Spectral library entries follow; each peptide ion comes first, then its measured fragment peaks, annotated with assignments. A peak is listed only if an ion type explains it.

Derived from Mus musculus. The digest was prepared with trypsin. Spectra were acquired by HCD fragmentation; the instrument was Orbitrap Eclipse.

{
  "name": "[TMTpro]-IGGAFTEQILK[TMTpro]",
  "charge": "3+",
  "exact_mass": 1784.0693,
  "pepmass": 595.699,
  "masses": [120.081,203.103,213.087,231.098,231.113,240.098,249.123,258.108,305.215,341.146,359.156,390.304,418.299,451.320,475.320,532.342,564.404,575.384,603.379,677.489,722.453,750.448,788.521,805.548,823.501,833.485,851.495,934.590,952.543,962.527,980.538,1080.602,1108.596],
  "heights": [0.23,0.04,0.04,0.09,0.09,0.10,0.02,0.05,0.06,0.02,0.05,0.03,0.14,0.67,0.06,0.18,1.00,0.10,0.76,0.23,0.09,0.58,0.07,0.07,0.03,0.19,0.25,0.02,0.03,0.04,0.23,0.04,0.21],
  "annotation": ["imm F","int. TE-CO","int. TE-H2O","int. TE","int. FT-H2O","int. EQ-H2O","int. FT","int. EQ","whole tag","int. TEQ-H2O","int. TEQ","a1+","b1+","y1+","b2+","b3+","y2+","a4+","b4+","y3+","a5+","b5+","y4-NH3+","y4+","a6+","b6-H2O+","b6+","y5+","a7+","b7-H2O+","b7+","a8+","b8+"]
}
Match confidence: 0.99

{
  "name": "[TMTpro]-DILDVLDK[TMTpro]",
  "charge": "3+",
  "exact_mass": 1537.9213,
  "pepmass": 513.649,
  "masses": [187.108,201.123,215.103,229.118,305.215,420.242,451.320,505.331,533.326,548.337,566.347,646.410,679.431,761.437,778.500,832.510,860.505,893.526],
  "heights": [0.03,0.02,0.01,0.04,0.04,0.14,0.39,0.03,0.30,0.02,0.55,0.10,0.17,1.00,0.01,0.03,0.19,0.01],
  "annotation": ["int. DV-CO","int. LD-CO","int. DV","int. LD","whole tag","b1+","y1+","a2+","b2+","y2-H2O+","y2+","b3+","y3+","b4+","y4+","a5+","b5+","y5+"]
}
Match confidence: 0.99

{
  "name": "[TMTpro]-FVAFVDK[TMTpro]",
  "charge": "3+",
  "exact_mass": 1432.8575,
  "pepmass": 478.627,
  "masses": [120.081,187.108,191.118,215.103,219.113,219.150,247.145,305.215,424.289,451.321,452.283,523.357,548.337,551.352,566.348,594.394,622.389,665.416,741.463,769.458,812.485],
  "heights": [0.56,0.02,0.02,0.01,0.01,0.06,0.01,0.08,0.08,0.29,0.35,0.06,0.02,0.53,0.71,0.07,1.00,0.16,0.12,0.29,0.03],
  "annotation": ["imm F","int. VD-CO","int. AF-CO","int. VD","int. AF","int. FV-CO","int. FV","whole tag","a1+","y1+","b1+","a2+","y2-H2O+","b2+","y2+","a3+","b3+","y3+","a4+","b4+","y4+"]
}
Match confidence: 0.99

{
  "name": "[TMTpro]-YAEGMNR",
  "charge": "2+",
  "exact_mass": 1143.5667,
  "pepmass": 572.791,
  "masses": [112.087,158.093,175.119,258.109,272.136,289.162,305.215,403.177,440.284,460.198,468.278,477.224,539.315,563.786,564.278,589.240,606.267,640.364,660.278,668.358,677.304,707.369,725.380,828.425,856.420],
  "heights": [0.05,0.10,0.46,0.06,0.30,0.06,0.09,0.05,0.12,0.14,0.30,1.00,0.30,0.08,0.13,0.04,0.09,0.08,0.11,0.31,0.24,0.04,0.65,0.11,0.23],
  "annotation": ["imm R-NH3","y1-NH3+","y1+","int. AEG","y2-NH3+","y2+","whole tag","y3-NH3+","a1+","y4-NH3+","b1+","y4+","b2+","prec-H2O++","prec-NH3++","y5-NH3+","y5+","a3+","y6-NH3+","b3+","y6+","b4-H2O+","b4+","a5+","b5+"]
}
Match confidence: 0.99

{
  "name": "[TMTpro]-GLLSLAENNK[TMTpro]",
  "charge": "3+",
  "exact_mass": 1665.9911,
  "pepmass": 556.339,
  "masses": [157.134,173.092,173.129,183.113,185.129,201.087,201.123,226.082,244.093,305.215,331.694,362.236,447.326,451.320,475.320,548.337,560.409,565.363,588.405,647.441,657.426,662.380,675.436,679.406,760.526,770.510,788.521,790.438,791.422,808.449,859.557,862.459,879.486,988.600],
  "heights": [0.02,0.04,0.02,0.02,0.02,0.08,0.03,0.04,0.02,0.17,0.02,0.09,0.07,0.33,0.40,0.06,0.04,0.25,0.42,0.05,0.82,0.14,1.00,0.25,0.07,0.15,0.28,0.05,0.14,0.13,0.17,0.09,0.06,0.07],
  "annotation": ["int. LA-CO","int. AE-CO","int. LS-CO","int. LS-H2O","int. LA","int. AE","int. LS","int. EN-H2O","int. EN","whole tag","y3-NH3++","b1+","a2+","y1+","b2+","y2-NH3+","a3+","y2+","b3+","a4+","b4-H2O+","y3-NH3+","b4+","y3+","a5+","b5-H2O+","b5+","y4-H2O+","y4-NH3+","y4+","b6+","y5-NH3+","y5+","b7+"]
}
Match confidence: 0.99